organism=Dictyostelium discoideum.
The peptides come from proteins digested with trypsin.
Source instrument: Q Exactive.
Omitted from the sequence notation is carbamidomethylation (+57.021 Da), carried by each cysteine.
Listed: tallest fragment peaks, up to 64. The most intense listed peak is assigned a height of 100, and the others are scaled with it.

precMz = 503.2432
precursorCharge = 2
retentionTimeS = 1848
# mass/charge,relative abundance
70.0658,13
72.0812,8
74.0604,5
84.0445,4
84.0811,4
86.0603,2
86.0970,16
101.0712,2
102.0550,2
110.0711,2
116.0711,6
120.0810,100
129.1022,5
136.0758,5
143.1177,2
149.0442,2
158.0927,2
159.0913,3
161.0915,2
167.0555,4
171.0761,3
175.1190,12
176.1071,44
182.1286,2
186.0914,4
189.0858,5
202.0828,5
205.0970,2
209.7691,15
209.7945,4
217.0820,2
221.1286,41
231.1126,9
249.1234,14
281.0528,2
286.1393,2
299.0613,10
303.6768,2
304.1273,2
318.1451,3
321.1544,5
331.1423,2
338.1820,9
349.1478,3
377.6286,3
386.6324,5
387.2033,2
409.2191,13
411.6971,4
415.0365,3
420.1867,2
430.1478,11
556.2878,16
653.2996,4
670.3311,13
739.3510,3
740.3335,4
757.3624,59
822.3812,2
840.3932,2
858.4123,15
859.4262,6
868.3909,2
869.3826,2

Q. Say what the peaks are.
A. 74.06 imm(T), 120.08 imm(F), 136.08 imm(Y), 158.09 y(1)-NH3, 161.09 internal TS-CO, 171.08 internal TS-H2O, 175.12 y(1), 189.09 internal TS, 202.08 internal SN, 221.13 a(2), 231.11 b(2)-H2O, 249.12 b(2), 318.15 b(3)-H2O, 321.15 y(2)-NH3, 331.14 internal SNF-H2O, 338.18 y(2), 349.15 internal SNF, 409.22 y(3), 420.19 internal SNFA, 556.29 y(4), 653.30 y(5)-NH3, 670.33 y(5), 739.35 y(6)-H2O, 740.33 y(6)-NH3, 757.36 y(6), 840.39 y(7)-H2O, 858.41 y(7)

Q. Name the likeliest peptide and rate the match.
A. FTSNFAYR
Match confidence: 99%

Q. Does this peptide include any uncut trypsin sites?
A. The peptide contains none.

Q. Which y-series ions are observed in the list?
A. y1, y2, y3, y4, y5, y6 and y7.

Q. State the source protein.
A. Integrin beta-like protein C (sibC, Q54JA5), residues 41 to 48.